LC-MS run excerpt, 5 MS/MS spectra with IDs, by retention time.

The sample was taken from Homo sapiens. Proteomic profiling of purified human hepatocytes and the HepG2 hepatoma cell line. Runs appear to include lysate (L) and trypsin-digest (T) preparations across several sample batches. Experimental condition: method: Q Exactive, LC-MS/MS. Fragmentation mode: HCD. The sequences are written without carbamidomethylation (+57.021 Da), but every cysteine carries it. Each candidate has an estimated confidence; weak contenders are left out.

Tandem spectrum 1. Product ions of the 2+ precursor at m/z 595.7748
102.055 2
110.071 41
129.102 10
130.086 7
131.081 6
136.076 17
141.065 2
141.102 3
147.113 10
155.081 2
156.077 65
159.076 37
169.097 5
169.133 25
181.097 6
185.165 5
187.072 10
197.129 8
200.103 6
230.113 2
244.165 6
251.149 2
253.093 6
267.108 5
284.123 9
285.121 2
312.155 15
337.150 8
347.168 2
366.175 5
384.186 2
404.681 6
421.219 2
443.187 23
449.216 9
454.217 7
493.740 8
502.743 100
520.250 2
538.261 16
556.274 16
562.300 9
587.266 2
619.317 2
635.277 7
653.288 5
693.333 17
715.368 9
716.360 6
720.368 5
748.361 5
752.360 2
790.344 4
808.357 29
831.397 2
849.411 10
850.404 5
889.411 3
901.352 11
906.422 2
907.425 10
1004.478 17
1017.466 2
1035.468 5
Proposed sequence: DAPVDHLGTEH (98%)
Mass error: -1.1 ppm | Share of listed intensity explained: 79% | Order not shown by the fragments: G8-T9
Annotated peaks:
156.077 y1
285.121 y2
443.187 y4
556.274 y5
693.333 y6
347.168 y6++
808.357 y7
404.681 y7++
907.425 y8
454.217 y8++
1004.478 y9
502.743 y9++
538.261 y10++
187.072 b2
284.123 b3
635.277 b6
748.361 b7
906.422 b9
1035.468 b10
267.108 y2-H2O
790.344 y7-H2O
889.411 y8-H2O
493.740 y9-H2O++
1017.466 b10-H2O
159.076 a2
720.368 a7
587.266 prec-NH3++
141.102 internal-AP-CO
169.097 internal-AP
169.133 internal-PV-CO
197.129 internal-PV
251.149 internal-HL
253.093 internal-DH
312.155 internal-PVD
366.175 internal-DHL
449.216 internal-PVDH
562.300 internal-PVDHL
619.317 internal-PVDHLG
102.055 Imm-E
110.071 Imm-H

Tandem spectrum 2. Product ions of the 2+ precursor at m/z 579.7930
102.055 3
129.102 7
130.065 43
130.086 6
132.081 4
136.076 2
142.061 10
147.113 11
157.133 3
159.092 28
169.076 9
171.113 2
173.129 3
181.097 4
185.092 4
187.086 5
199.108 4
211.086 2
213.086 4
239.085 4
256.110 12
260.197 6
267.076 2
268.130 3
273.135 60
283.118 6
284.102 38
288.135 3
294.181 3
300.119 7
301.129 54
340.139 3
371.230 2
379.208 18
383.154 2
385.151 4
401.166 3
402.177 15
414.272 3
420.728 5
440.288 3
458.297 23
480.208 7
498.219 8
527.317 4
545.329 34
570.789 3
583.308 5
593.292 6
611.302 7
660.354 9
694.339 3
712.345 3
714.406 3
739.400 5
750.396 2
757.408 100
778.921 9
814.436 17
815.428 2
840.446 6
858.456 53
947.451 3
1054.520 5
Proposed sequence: NWTPDSPTIK (99%)
Mass error: -0.2 ppm | Share of listed intensity explained: 75% | Order not shown by the fragments: N1-W2, P7-T8
Annotated peaks:
147.113 y1
260.197 y2
458.297 y4
545.329 y5
660.354 y6
757.408 y7
379.208 y7++
858.456 y8
301.129 b2
402.177 b3
129.102 y1-H2O
130.086 y1-NH3
440.288 y4-H2O
527.317 y5-H2O
739.400 y7-H2O
840.446 y8-H2O
420.728 y8-H2O++
283.118 b2-H2O
284.102 b2-NH3
385.151 b3-NH3
273.135 a2
570.789 prec-H2O++
171.113 internal-TP-CO
181.097 internal-TP-H2O
185.092 internal-SP
199.108 internal-TP
213.086 internal-PD
288.135 internal-WT
300.119 internal-PDS
401.166 internal-TPDS
498.219 internal-PDSPT
611.302 internal-PDSPTI
159.092 Imm-W

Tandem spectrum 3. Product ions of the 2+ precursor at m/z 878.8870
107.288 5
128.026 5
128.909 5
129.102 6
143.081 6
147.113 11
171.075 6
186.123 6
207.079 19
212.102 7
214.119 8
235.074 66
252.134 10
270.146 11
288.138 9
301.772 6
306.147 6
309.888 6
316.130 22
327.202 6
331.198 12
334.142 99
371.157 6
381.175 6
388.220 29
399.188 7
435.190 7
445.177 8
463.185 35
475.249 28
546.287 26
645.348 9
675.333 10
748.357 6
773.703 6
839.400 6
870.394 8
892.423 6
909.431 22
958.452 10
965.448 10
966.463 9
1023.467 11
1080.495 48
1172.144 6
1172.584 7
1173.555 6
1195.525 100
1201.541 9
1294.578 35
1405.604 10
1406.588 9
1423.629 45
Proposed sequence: M(+15.99)SVEVDGNSFEASGPSK (99%)
Mass error: -1.5 ppm | Share of listed intensity explained: 78% | Order not shown by the fragments: M1-S2, S9-F10, P15-S16
Annotated peaks:
147.113 y1
331.198 y3
388.220 y4
475.249 y5
546.287 y6
675.333 y7
909.431 y9
1023.467 y10
1080.495 y11
1195.525 y12
1294.578 y13
1423.629 y14
235.074 b2
334.142 b3
463.185 b4
129.102 y1-H2O
1405.604 y14-H2O
1406.588 y14-NH3
171.075 b2-CH4SO
270.146 b3-CH4SO
316.130 b3-H2O
399.188 b4-CH4SO
445.177 b4-H2O
207.079 a2
306.147 a3
435.190 a4

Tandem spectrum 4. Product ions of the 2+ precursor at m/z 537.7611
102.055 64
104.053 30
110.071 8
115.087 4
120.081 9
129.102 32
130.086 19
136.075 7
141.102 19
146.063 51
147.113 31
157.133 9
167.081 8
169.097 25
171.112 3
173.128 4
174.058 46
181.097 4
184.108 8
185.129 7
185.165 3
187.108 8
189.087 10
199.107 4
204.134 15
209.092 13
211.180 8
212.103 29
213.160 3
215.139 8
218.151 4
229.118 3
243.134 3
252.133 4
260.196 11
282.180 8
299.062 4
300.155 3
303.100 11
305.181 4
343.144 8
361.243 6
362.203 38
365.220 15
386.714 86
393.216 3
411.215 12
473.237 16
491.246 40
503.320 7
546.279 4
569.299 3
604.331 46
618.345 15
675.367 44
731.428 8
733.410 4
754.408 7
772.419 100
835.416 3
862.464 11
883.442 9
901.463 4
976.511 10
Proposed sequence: (+42.01)-MEPALEGTGK (99%)
Mass error: +1.2 ppm | Share of listed intensity explained: 74% | Order not shown by the fragments: none
Annotated peaks:
147.113 y1
204.134 y2
305.181 y3
362.203 y4
491.246 y5
604.331 y6
675.367 y7
772.419 y8
386.714 y8++
901.463 y9
174.058 b1
303.100 b2
129.102 y1-H2O
130.086 y1-NH3
187.108 y2-NH3
473.237 y5-H2O
754.408 y8-H2O
146.063 a1
141.102 internal-PA-CO
157.133 internal-AL-CO
169.097 internal-PA
185.129 internal-AL
215.139 internal-LE-CO
243.134 internal-LE
282.180 internal-PAL
300.155 internal-LEG
102.055 Imm-E
104.053 Imm-M

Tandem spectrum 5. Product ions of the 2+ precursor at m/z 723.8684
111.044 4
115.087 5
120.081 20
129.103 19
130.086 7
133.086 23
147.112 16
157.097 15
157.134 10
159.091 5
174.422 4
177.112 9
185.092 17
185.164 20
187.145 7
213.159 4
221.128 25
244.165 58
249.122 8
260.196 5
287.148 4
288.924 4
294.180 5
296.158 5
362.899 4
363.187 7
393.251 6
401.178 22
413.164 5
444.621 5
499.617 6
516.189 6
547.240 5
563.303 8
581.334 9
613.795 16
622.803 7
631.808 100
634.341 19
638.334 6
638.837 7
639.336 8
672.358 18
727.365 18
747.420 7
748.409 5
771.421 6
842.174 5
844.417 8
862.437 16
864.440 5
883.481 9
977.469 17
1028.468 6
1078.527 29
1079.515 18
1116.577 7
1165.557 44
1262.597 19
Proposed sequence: IAPSTDDLASLSEK (99%)
Mass error: -1.9 ppm | Share of listed intensity explained: 42% | Order not shown by the fragments: I1-A2, S10-L11, S12-E13
Annotated peaks:
147.112 y1
363.187 y3
563.303 y5
634.341 y6
747.420 y7
862.437 y8
977.469 y9
1078.527 y10
1165.557 y11
1262.597 y12
631.808 y12++
129.103 y1-H2O
130.086 y1-NH3
622.803 y12-H2O++
157.134 a2
516.189 internal-PSTDD